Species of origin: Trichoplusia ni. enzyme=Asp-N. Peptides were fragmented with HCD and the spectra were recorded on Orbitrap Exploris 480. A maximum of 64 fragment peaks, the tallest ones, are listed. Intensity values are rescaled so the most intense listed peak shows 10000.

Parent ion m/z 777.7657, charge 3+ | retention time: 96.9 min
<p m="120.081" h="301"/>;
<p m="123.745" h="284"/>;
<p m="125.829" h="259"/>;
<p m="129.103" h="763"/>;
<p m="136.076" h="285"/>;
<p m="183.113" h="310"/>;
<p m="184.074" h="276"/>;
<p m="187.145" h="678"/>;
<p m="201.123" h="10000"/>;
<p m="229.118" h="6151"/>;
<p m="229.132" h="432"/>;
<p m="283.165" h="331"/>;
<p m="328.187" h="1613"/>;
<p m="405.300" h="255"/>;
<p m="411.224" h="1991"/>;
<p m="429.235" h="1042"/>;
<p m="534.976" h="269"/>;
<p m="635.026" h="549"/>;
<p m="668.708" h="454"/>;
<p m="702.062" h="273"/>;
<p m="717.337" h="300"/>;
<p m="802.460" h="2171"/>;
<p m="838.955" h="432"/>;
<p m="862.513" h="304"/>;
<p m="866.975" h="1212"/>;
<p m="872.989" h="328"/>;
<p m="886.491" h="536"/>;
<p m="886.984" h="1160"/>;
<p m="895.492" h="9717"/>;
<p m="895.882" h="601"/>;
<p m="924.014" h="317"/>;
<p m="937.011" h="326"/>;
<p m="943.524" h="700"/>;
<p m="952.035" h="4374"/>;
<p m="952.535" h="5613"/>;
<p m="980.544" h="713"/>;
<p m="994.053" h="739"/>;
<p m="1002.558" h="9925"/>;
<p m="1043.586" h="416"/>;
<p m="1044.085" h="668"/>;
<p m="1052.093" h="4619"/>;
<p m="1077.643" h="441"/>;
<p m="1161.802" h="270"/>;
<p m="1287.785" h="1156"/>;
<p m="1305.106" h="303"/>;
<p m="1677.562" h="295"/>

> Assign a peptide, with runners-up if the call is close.
DIVTIGEC[Carbamidomethyl]RPLSKTIRFNVL, high

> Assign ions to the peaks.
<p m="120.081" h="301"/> [immonium F];
<p m="123.745" h="284"/> [none];
<p m="125.829" h="259"/> [none];
<p m="129.103" h="763"/> [none];
<p m="136.076" h="285"/> [none];
<p m="183.113" h="310"/> [none];
<p m="184.074" h="276"/> [none];
<p m="187.145" h="678"/> [none];
<p m="201.123" h="10000"/> [a2];
<p m="229.118" h="6151"/> [b2];
<p m="229.132" h="432"/> [none];
<p m="283.165" h="331"/> [none];
<p m="328.187" h="1613"/> [b3];
<p m="405.300" h="255"/> [none];
<p m="411.224" h="1991"/> [b4-H2O];
<p m="429.235" h="1042"/> [b4];
<p m="534.976" h="269"/> [none];
<p m="635.026" h="549"/> [none];
<p m="668.708" h="454"/> [y17 3+];
<p m="702.062" h="273"/> [none];
<p m="717.337" h="300"/> [none];
<p m="802.460" h="2171"/> [y13 2+];
<p m="838.955" h="432"/> [none];
<p m="862.513" h="304"/> [y7];
<p m="866.975" h="1212"/> [y14 2+];
<p m="872.989" h="328"/> [none];
<p m="886.491" h="536"/> [y15-H2O 2+];
<p m="886.984" h="1160"/> [y15-NH3 2+];
<p m="895.492" h="9717"/> [y15 2+];
<p m="895.882" h="601"/> [none];
<p m="924.014" h="317"/> [none];
<p m="937.011" h="326"/> [none];
<p m="943.524" h="700"/> [y16-NH3 2+];
<p m="952.035" h="4374"/> [y16 2+];
<p m="952.535" h="5613"/> [y16 2+ M+1];
<p m="980.544" h="713"/> [none];
<p m="994.053" h="739"/> [b17 2+];
<p m="1002.558" h="9925"/> [y17 2+];
<p m="1043.586" h="416"/> [y18-NH3 2+];
<p m="1044.085" h="668"/> [y18-NH3 2+ M+1];
<p m="1052.093" h="4619"/> [y18 2+];
<p m="1077.643" h="441"/> [y9];
<p m="1161.802" h="270"/> [none];
<p m="1287.785" h="1156"/> [y11];
<p m="1305.106" h="303"/> [none];
<p m="1677.562" h="295"/> [none]